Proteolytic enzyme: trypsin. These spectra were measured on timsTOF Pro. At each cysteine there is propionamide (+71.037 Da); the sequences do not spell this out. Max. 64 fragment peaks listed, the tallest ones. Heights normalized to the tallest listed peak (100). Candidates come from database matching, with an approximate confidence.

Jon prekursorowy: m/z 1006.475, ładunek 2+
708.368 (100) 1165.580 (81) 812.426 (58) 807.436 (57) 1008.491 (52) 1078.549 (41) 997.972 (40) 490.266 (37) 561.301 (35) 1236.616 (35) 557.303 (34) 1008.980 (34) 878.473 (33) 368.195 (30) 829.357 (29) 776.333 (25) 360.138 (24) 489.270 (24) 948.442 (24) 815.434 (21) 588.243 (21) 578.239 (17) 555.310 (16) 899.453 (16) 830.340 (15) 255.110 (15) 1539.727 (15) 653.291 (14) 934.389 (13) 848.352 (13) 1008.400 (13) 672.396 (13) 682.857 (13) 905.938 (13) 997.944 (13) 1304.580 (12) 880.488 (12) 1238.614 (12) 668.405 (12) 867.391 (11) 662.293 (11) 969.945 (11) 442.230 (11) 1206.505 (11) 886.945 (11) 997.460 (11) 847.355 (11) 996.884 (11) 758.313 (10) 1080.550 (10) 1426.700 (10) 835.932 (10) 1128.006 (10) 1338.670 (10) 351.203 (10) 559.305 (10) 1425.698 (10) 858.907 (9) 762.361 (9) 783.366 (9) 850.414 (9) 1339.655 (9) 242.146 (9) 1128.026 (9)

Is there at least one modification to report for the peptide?
No modifications to list.

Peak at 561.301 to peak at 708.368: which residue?
The spacing comes out at 147.067. That corresponds to phenylalanine (F), residue mass 147.068.

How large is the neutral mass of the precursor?
Subtract 1.00728 from the m/z and multiply the result by 2: 2010.935 Da.

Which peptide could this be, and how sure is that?
ANCIDSTASAEAVFASEVR (99%)

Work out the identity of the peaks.
  360.14 b(3)
  490.27 y(4)
  561.30 y(5)
  588.24 b(5)
  708.37 y(6)
  758.31 b(7)-18
  776.33 b(7)
  807.44 y(7)
  829.36 b(8)-18
  830.34 b(8)-17
  847.36 b(8)
  878.47 y(8)
  934.39 b(9)
  997.46 p-18^2+
  997.97 p-17^2+
  1078.55 y(10)
  1165.58 y(11)
  1236.62 y(12)
  1304.58 b(13)
  1539.73 y(15)